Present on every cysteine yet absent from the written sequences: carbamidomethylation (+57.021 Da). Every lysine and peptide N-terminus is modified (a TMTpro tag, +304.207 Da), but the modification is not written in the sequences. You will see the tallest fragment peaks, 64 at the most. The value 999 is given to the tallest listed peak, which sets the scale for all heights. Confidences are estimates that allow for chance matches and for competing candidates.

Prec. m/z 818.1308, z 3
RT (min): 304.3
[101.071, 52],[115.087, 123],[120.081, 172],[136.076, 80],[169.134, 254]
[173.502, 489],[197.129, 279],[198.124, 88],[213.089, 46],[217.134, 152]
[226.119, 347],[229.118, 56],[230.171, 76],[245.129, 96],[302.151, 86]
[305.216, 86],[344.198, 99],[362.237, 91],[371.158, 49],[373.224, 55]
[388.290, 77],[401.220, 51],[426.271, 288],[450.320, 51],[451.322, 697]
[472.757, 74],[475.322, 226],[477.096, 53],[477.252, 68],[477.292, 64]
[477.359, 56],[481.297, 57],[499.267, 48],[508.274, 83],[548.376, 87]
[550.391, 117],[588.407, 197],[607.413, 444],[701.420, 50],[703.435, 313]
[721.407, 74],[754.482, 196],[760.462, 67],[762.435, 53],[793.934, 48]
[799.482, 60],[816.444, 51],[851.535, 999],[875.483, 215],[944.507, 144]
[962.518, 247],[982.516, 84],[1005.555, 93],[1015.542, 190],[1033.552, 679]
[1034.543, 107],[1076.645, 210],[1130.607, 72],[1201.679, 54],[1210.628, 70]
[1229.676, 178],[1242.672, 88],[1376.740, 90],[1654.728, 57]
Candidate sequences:
#1 GILDGN[Deamidated]SAPVFPQPFGVK (high)
Modifications: deamidation on N6 | Precursor mass error: +1.9 ppm | Bond coverage: 16 of 17 | From protein: ADP-ribosylhydrolase ARH1 (Adprh, P54923) | Position in protein: 240-257 | Species: Mus musculus | Precursor neutral mass: 2451.371 Da | Residues whose order the peaks leave open: P12-Q13
Fragment assignments:
[101.071, 52] (imm. Q),[115.087, 123] (n/a),[120.081, 172] (imm. F),[136.076, 80] (n/a),[169.134, 254] (internal PV-CO)
[173.502, 489] (n/a),[197.129, 279] (internal PV),[198.124, 88] (internal PQ-CO),[213.089, 46] (n/a),[217.134, 152] (internal FP-CO)
[226.119, 347] (internal PQ),[229.118, 56] (internal LD),[230.171, 76] (n/a),[245.129, 96] (internal FP),[302.151, 86] (internal PFG)
[305.216, 86] (tag ion),[344.198, 99] (internal PVF),[362.237, 91] (b1),[371.158, 49] (internal N[Deamidated]SAP),[373.224, 55] (n/a)
[388.290, 77] (n/a),[401.220, 51] (internal PFGV),[426.271, 288] (y5++),[450.320, 51] (n/a),[451.322, 697] (y1)
[472.757, 74] (n/a),[475.322, 226] (b2),[477.096, 53] (n/a),[477.252, 68] (n/a),[477.292, 64] (n/a)
[477.359, 56] (n/a),[481.297, 57] (n/a),[499.267, 48] (n/a),[508.274, 83] (n/a),[548.376, 87] (n/a)
[550.391, 117] (y2),[588.407, 197] (b3),[607.413, 444] (y3),[701.420, 50] (n/a),[703.435, 313] (b4)
[721.407, 74] (n/a),[754.482, 196] (y4),[760.462, 67] (b5),[762.435, 53] (n/a),[793.934, 48] (n/a)
[799.482, 60] (n/a),[816.444, 51] (n/a),[851.535, 999] (y5),[875.483, 215] (b6),[944.507, 144] (b7-H2O)
[962.518, 247] (b7),[982.516, 84] (n/a),[1005.555, 93] (a8),[1015.542, 190] (b8-H2O),[1033.552, 679] (b8)
[1034.543, 107] (n/a),[1076.645, 210] (y7),[1130.607, 72] (b9),[1201.679, 54] (a10),[1210.628, 70] (n/a)
[1229.676, 178] (b10),[1242.672, 88] (n/a),[1376.740, 90] (b11),[1654.728, 57] (n/a)

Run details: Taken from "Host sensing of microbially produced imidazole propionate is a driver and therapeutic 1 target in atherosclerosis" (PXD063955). Species of origin: Mus musculus. Digestion: trypsin. Instrument: Orbitrap Fusion; fragmentation: HCD.